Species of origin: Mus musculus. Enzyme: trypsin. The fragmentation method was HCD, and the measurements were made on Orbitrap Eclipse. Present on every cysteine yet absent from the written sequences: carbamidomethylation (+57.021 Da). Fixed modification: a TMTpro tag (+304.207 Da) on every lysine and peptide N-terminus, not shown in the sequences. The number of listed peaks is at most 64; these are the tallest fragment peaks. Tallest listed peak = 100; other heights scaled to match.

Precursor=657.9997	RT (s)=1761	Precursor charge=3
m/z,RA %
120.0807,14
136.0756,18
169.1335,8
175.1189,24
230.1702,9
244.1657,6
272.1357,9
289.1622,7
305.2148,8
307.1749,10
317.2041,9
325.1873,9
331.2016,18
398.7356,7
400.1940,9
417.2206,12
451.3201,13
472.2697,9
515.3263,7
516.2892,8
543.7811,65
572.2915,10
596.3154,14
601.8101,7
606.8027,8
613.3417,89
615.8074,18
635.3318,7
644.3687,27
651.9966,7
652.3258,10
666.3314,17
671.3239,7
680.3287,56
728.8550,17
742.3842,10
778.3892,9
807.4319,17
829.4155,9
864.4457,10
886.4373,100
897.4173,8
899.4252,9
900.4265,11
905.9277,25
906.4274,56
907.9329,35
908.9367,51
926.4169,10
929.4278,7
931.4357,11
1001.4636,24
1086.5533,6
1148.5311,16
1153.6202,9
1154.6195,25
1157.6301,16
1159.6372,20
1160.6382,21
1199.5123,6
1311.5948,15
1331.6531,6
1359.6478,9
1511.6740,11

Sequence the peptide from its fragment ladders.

Precursor neutral mass is 1970.977 Da (m/z 657.9997, charge state 3+).

Reading the y ions from the C-terminus, with water plus a proton (19.018) as the start:
y1 175.1189: +156.1011 = R
y2 289.1622: +114.0433 = N
y3 417.2206: +128.0584 = Q
y4 516.2892: +99.0686 = V
y5 613.3417: +97.0525 = P
y6 742.3842: +129.0425 = E
y7 829.4155: +87.0313 = S
y8 886.4373: +57.0218 = G
y9 1001.4636: +115.0263 = D
y10 1148.5311: +147.0675 = F
y11 1311.5948: +163.0637 = Y
y13 1511.6740: +200.0792 = a mass that would fit A + E
Spacing between the final y ion and MH+: 460.31 = R with the terminal +304.21

b series (read from the N-terminus; start 1.007, a proton):
b(n) 1086.5533: +1085.5460 = a gap that this step does not resolve
b(n) 1359.6478: +273.0945 = a mass that would fit S + W

Reading, N- to C-terminus: R[200.0792 Da]YFDGSEPVQNR (unresolved stretches are given as masses).

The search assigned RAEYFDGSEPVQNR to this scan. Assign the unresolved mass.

The gap of 200.0792 is AE, calculated 200.080.
Total: 1970.977 Da calculated, 1970.977 Da from the precursor.

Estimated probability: 0.99
Assignments: Imm-F at 120.0807 | Imm-Y at 136.0756 | y1 at 175.1189 | y2-NH3 at 272.1357 | y2 at 289.1622 | intact tag at 305.2148 | y5²⁺ at 307.1749 | internal PVQ at 325.1873 | b3²⁺ at 331.2016 | y3-NH3 at 400.1940 | y3 at 417.2206 | b2-NH3 at 515.3263 | y4 at 516.2892 | b6²⁺ at 543.7811 | b7²⁺ at 572.2915 | y5-NH3 at 596.3154 | b8-H2O²⁺ at 606.8027 | y5 at 613.3417 | b8²⁺ at 615.8074 | b3-NH3 at 644.3687 | precursor-H2O³⁺ at 651.9966 | precursor-NH3³⁺ at 652.3258 | b9-H2O²⁺ at 671.3239 | b9²⁺ at 680.3287 | b10²⁺ at 728.8550 | y6 at 742.3842 | b11²⁺ at 778.3892 | b4-NH3 at 807.4319 | y7 at 829.4155 | y8 at 886.4373 | y9 at 1001.4636 | b6 at 1086.5533 | y10 at 1148.5311 | y11 at 1311.5948 | a9 at 1331.6531 | b9 at 1359.6478 | y13 at 1511.6740